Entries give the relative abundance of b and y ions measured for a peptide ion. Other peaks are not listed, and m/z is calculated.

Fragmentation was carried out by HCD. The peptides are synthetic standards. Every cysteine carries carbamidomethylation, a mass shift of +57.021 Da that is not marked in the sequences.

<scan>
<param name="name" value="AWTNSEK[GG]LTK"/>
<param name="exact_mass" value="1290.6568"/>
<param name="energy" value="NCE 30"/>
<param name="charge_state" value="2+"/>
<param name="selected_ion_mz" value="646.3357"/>
<peakList>
<pt mz="1034.5476" intensity="1000" ann="y8"/>
<pt mz="258.1237" intensity="500" ann="b2"/>
<pt mz="933.5000" intensity="380" ann="y7"/>
<pt mz="819.4570" intensity="270" ann="y6"/>
<pt mz="732.4250" intensity="120" ann="y5"/>
<pt mz="248.1605" intensity="110" ann="y2"/>
<pt mz="517.7775" intensity="110" ann="y8++"/>
<pt mz="603.3824" intensity="100" ann="y4"/>
<pt mz="147.1128" intensity="90" ann="y1"/>
<pt mz="610.8171" intensity="80" ann="y9++"/>
<pt mz="359.1714" intensity="70" ann="b3"/>
<pt mz="361.2445" intensity="50" ann="y3"/>
<pt mz="1044.5109" intensity="40" ann="b8"/>
<pt mz="467.2536" intensity="20" ann="y7++"/>
</peakList>
</scan>

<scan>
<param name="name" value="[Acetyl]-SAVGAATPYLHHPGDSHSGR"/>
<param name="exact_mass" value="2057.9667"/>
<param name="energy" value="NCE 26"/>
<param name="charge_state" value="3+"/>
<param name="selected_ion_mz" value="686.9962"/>
<peakList>
<pt mz="880.4166" intensity="1000" ann="y17++"/>
<pt mz="730.3449" intensity="430" ann="y13++"/>
<pt mz="816.3873" intensity="270" ann="y15++"/>
<pt mz="357.1768" intensity="240" ann="b4"/>
<pt mz="780.8688" intensity="230" ann="y14++"/>
<pt mz="300.1554" intensity="190" ann="b3"/>
<pt mz="812.3646" intensity="180" ann="y8"/>
<pt mz="851.9059" intensity="170" ann="y16++"/>
<pt mz="428.2140" intensity="140" ann="b5"/>
<pt mz="949.4235" intensity="90" ann="y9"/>
<pt mz="201.0870" intensity="80" ann="b2"/>
<pt mz="543.2634" intensity="70" ann="y5"/>
<pt mz="929.9508" intensity="60" ann="y18++"/>
<pt mz="499.2511" intensity="50" ann="b6"/>
<pt mz="406.6859" intensity="40" ann="y8++"/>
<pt mz="600.2988" intensity="40" ann="b7"/>
<pt mz="1086.4824" intensity="40" ann="y10"/>
<pt mz="543.7448" intensity="30" ann="y10++"/>
<pt mz="319.1725" intensity="10" ann="y3"/>
<pt mz="681.8185" intensity="10" ann="y12++"/>
</peakList>
</scan>

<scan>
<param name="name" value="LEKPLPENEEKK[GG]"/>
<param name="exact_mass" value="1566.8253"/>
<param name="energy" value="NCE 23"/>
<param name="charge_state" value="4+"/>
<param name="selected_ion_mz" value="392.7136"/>
<peakList>
<pt mz="494.2407" intensity="1000" ann="y7++"/>
<pt mz="581.3657" intensity="210" ann="b5"/>
<pt mz="291.1865" intensity="180" ann="b5++"/>
<pt mz="243.1339" intensity="170" ann="b2"/>
<pt mz="329.8296" intensity="150" ann="y7+++"/>
<pt mz="461.2556" intensity="130" ann="b8++"/>
<pt mz="442.5735" intensity="120" ann="y10+++"/>
<pt mz="599.3091" intensity="120" ann="y9++"/>
<pt mz="761.3788" intensity="110" ann="y5"/>
<pt mz="647.3359" intensity="90" ann="y4"/>
<pt mz="404.2342" intensity="70" ann="b7++"/>
<pt mz="468.2816" intensity="70" ann="b4"/>
<pt mz="261.1557" intensity="60" ann="y1"/>
<pt mz="518.2933" intensity="60" ann="y3"/>
<pt mz="590.2982" intensity="50" ann="b10++"/>
<pt mz="339.7129" intensity="40" ann="b6++"/>
<pt mz="389.2507" intensity="40" ann="y2"/>
<pt mz="525.7769" intensity="40" ann="b9++"/>
<pt mz="987.4742" intensity="40" ann="y7"/>
<pt mz="324.1716" intensity="30" ann="y4++"/>
<pt mz="371.2289" intensity="30" ann="b3"/>
<pt mz="381.1931" intensity="30" ann="y5++"/>
<pt mz="807.4611" intensity="30" ann="b7"/>
<pt mz="890.4214" intensity="30" ann="y6"/>
<pt mz="550.7828" intensity="20" ann="y8++"/>
<pt mz="663.3566" intensity="20" ann="y10++"/>
<pt mz="259.6503" intensity="10" ann="y3++"/>
<pt mz="399.8752" intensity="10" ann="y9+++"/>
<pt mz="445.7143" intensity="10" ann="y6++"/>
</peakList>
</scan>

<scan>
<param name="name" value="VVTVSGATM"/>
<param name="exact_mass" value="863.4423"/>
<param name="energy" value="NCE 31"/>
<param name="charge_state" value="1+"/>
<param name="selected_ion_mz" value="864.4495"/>
<peakList>
<pt mz="300.1918" intensity="1000" ann="b3"/>
<pt mz="199.1441" intensity="573" ann="b2"/>
<pt mz="251.1060" intensity="400" ann="y2"/>
<pt mz="399.2602" intensity="160" ann="b4"/>
<pt mz="466.1966" intensity="133" ann="y5"/>
<pt mz="486.2922" intensity="133" ann="b5"/>
<pt mz="565.2650" intensity="133" ann="y6"/>
<pt mz="614.3508" intensity="120" ann="b7"/>
<pt mz="543.3137" intensity="93" ann="b6"/>
<pt mz="715.3985" intensity="93" ann="b8"/>
</peakList>
</scan>

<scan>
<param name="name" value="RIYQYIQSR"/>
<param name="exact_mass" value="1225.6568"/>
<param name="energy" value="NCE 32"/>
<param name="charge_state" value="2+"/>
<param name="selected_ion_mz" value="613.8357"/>
<peakList>
<pt mz="175.1190" intensity="1000" ann="y1"/>
<pt mz="957.4789" intensity="1000" ann="y7"/>
<pt mz="724.3777" intensity="970" ann="b5"/>
<pt mz="837.4617" intensity="860" ann="b6"/>
<pt mz="1070.5629" intensity="770" ann="y8"/>
<pt mz="561.3143" intensity="630" ann="b4"/>
<pt mz="965.5203" intensity="450" ann="b7"/>
<pt mz="666.3569" intensity="370" ann="y5"/>
<pt mz="794.4155" intensity="310" ann="y6"/>
<pt mz="1052.5524" intensity="250" ann="b8"/>
<pt mz="433.2558" intensity="170" ann="b3"/>
<pt mz="262.1510" intensity="160" ann="y2"/>
<pt mz="390.2096" intensity="150" ann="y3"/>
<pt mz="503.2936" intensity="130" ann="y4"/>
<pt mz="270.1924" intensity="100" ann="b2"/>
<pt mz="281.1608" intensity="90" ann="b4++"/>
<pt mz="362.6925" intensity="60" ann="b5++"/>
<pt mz="419.2345" intensity="50" ann="b6++"/>
</peakList>
</scan>

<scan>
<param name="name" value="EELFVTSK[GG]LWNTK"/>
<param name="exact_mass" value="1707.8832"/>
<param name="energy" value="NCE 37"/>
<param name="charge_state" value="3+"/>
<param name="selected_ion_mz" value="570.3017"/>
<peakList>
<pt mz="548.2827" intensity="1000" ann="y4"/>
<pt mz="661.3668" intensity="970" ann="y5"/>
<pt mz="362.2034" intensity="570" ann="y3"/>
<pt mz="1091.5844" intensity="510" ann="y8"/>
<pt mz="259.0925" intensity="460" ann="b2"/>
<pt mz="248.1605" intensity="420" ann="y2"/>
<pt mz="990.5367" intensity="410" ann="y7"/>
<pt mz="147.1128" intensity="370" ann="y1"/>
<pt mz="903.5047" intensity="260" ann="y6"/>
<pt mz="372.1765" intensity="190" ann="b3"/>
<pt mz="546.2958" intensity="150" ann="y8++"/>
<pt mz="495.7720" intensity="140" ann="y7++"/>
<pt mz="1190.6528" intensity="100" ann="y9"/>
<pt mz="452.2560" intensity="90" ann="y6++"/>
<pt mz="595.8300" intensity="40" ann="y9++"/>
</peakList>
</scan>

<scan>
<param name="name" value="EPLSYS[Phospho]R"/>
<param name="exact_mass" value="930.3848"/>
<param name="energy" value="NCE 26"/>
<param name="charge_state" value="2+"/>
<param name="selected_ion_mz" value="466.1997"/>
<peakList>
<pt mz="592.2126" intensity="1000" ann="y4"/>
<pt mz="705.2968" intensity="400" ann="y5"/>
<pt mz="342.1173" intensity="240" ann="y2"/>
<pt mz="505.1806" intensity="230" ann="y3"/>
<pt mz="353.1520" intensity="220" ann="y5++"/>
<pt mz="175.1190" intensity="130" ann="y1"/>
<pt mz="401.6784" intensity="100" ann="y6++"/>
<pt mz="227.1026" intensity="50" ann="b2"/>
<pt mz="296.6100" intensity="30" ann="y4++"/>
</peakList>
</scan>

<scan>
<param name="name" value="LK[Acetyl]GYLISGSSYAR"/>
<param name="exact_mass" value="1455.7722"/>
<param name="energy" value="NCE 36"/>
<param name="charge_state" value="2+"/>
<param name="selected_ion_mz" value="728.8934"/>
<peakList>
<pt mz="1173.5898" intensity="1000" ann="y11"/>
<pt mz="727.3369" intensity="590" ann="y7"/>
<pt mz="840.4210" intensity="480" ann="y8"/>
<pt mz="953.5051" intensity="410" ann="y9"/>
<pt mz="284.1969" intensity="290" ann="b2"/>
<pt mz="341.2183" intensity="280" ann="b3"/>
<pt mz="1116.5684" intensity="180" ann="y10"/>
<pt mz="640.3049" intensity="130" ann="y6"/>
<pt mz="175.1190" intensity="110" ann="y1"/>
<pt mz="504.2816" intensity="80" ann="b4"/>
<pt mz="1343.6954" intensity="40" ann="y12"/>
<pt mz="246.1561" intensity="30" ann="y2"/>
<pt mz="496.2514" intensity="30" ann="y4"/>
<pt mz="583.2834" intensity="30" ann="y5"/>
<pt mz="409.2194" intensity="20" ann="y3"/>
<pt mz="617.3657" intensity="20" ann="b5"/>
</peakList>
</scan>

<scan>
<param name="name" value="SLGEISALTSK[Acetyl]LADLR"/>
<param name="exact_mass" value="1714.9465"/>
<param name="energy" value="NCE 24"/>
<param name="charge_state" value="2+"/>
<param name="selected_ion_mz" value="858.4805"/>
<peakList>
<pt mz="1216.6896" intensity="1000" ann="y11"/>
<pt mz="945.5364" intensity="850" ann="y8"/>
<pt mz="1058.6205" intensity="540" ann="y9"/>
<pt mz="1129.6576" intensity="450" ann="y10"/>
<pt mz="844.4887" intensity="430" ann="y7"/>
<pt mz="387.1874" intensity="410" ann="b4"/>
<pt mz="1329.7737" intensity="290" ann="y12"/>
<pt mz="403.2299" intensity="240" ann="y3"/>
<pt mz="288.2030" intensity="220" ann="y2"/>
<pt mz="474.2671" intensity="220" ann="y4"/>
<pt mz="500.2715" intensity="220" ann="b5"/>
<pt mz="587.3511" intensity="200" ann="y5"/>
<pt mz="757.4567" intensity="170" ann="y6"/>
<pt mz="658.3406" intensity="150" ann="b7"/>
<pt mz="771.4247" intensity="140" ann="b8"/>
<pt mz="201.1234" intensity="120" ann="b2"/>
<pt mz="175.1190" intensity="90" ann="y1"/>
<pt mz="872.4724" intensity="90" ann="b9"/>
<pt mz="258.1448" intensity="80" ann="b3"/>
<pt mz="758.4225" intensity="70" ann="y14++"/>
<pt mz="1515.8376" intensity="70" ann="y14"/>
<pt mz="665.3904" intensity="50" ann="y12++"/>
<pt mz="1242.6940" intensity="50" ann="b12"/>
<pt mz="1428.7581" intensity="50" ann="b14"/>
<pt mz="1313.7311" intensity="40" ann="b13"/>
<pt mz="729.9117" intensity="20" ann="y13++"/>
<pt mz="959.5044" intensity="20" ann="b10"/>
<pt mz="1458.8163" intensity="20" ann="y13"/>
<pt mz="1541.8422" intensity="20" ann="b15"/>
</peakList>
</scan>

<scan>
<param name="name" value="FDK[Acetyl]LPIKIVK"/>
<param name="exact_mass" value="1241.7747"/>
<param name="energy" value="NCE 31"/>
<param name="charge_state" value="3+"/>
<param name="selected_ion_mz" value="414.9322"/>
<peakList>
<pt mz="697.4971" intensity="1000" ann="y6"/>
<pt mz="433.2082" intensity="300" ann="b3"/>
<pt mz="810.5811" intensity="250" ann="y7"/>
<pt mz="487.3603" intensity="220" ann="y4"/>
<pt mz="147.1128" intensity="210" ann="y1"/>
<pt mz="548.3604" intensity="200" ann="y9++"/>
<pt mz="246.1812" intensity="150" ann="y2"/>
<pt mz="349.2522" intensity="150" ann="y6++"/>
<pt mz="359.2653" intensity="150" ann="y3"/>
<pt mz="490.8470" intensity="110" ann="y8++"/>
<pt mz="546.2922" intensity="100" ann="b4"/>
<pt mz="600.4443" intensity="80" ann="y5"/>
<pt mz="263.1026" intensity="70" ann="b2"/>
<pt mz="405.7942" intensity="40" ann="y7++"/>
<pt mz="643.3450" intensity="30" ann="b5"/>
<pt mz="244.1838" intensity="10" ann="y4++"/>
<pt mz="997.6081" intensity="10" ann="b8"/>
</peakList>
</scan>

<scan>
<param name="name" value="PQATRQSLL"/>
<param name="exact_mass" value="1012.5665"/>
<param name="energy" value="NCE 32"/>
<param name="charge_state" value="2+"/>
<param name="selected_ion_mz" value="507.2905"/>
<peakList>
<pt mz="788.4625" intensity="1000" ann="y7"/>
<pt mz="916.5211" intensity="550" ann="y8"/>
<pt mz="226.1186" intensity="380" ann="b2"/>
<pt mz="385.2012" intensity="270" ann="b7++"/>
<pt mz="717.4254" intensity="180" ann="y6"/>
<pt mz="769.3951" intensity="120" ann="b7"/>
<pt mz="441.7432" intensity="100" ann="b8++"/>
<pt mz="132.1019" intensity="90" ann="y1"/>
<pt mz="882.4792" intensity="80" ann="b8"/>
<pt mz="297.1557" intensity="60" ann="b3"/>
<pt mz="245.1860" intensity="40" ann="y2"/>
<pt mz="341.6852" intensity="40" ann="b6++"/>
<pt mz="616.3777" intensity="40" ann="y5"/>
<pt mz="554.3045" intensity="30" ann="b5"/>
<pt mz="682.3631" intensity="30" ann="b6"/>
<pt mz="277.6559" intensity="10" ann="b5++"/>
</peakList>
</scan>

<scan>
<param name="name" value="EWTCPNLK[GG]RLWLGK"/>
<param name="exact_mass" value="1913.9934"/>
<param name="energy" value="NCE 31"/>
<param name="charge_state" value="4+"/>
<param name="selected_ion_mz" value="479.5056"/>
<peakList>
<pt mz="669.9039" intensity="1000" ann="y10++"/>
<pt mz="446.9384" intensity="400" ann="y10+++"/>
<pt mz="500.2819" intensity="220" ann="y11+++"/>
<pt mz="564.3560" intensity="130" ann="y8++"/>
<pt mz="621.3775" intensity="110" ann="y9++"/>
<pt mz="204.1343" intensity="90" ann="y2"/>
<pt mz="507.8140" intensity="80" ann="y7++"/>
<pt mz="147.1128" intensity="70" ann="y1"/>
<pt mz="317.2183" intensity="50" ann="y3"/>
<pt mz="503.2976" intensity="40" ann="y4"/>
<pt mz="533.9645" intensity="40" ann="y12+++"/>
<pt mz="749.9192" intensity="40" ann="y11++"/>
<pt mz="386.7451" intensity="20" ann="y6++"/>
<pt mz="316.1292" intensity="10" ann="b2"/>
<pt mz="616.3817" intensity="10" ann="y5"/>
<pt mz="800.4431" intensity="10" ann="y12++"/>
</peakList>
</scan>

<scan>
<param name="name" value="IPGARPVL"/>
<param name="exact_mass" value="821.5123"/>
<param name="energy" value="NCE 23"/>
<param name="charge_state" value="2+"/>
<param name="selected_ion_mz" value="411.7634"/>
<peakList>
<pt mz="355.2214" intensity="1000" ann="y7++"/>
<pt mz="709.4355" intensity="110" ann="y7"/>
<pt mz="612.3828" intensity="100" ann="y6"/>
<pt mz="211.1441" intensity="20" ann="b2"/>
</peakList>
</scan>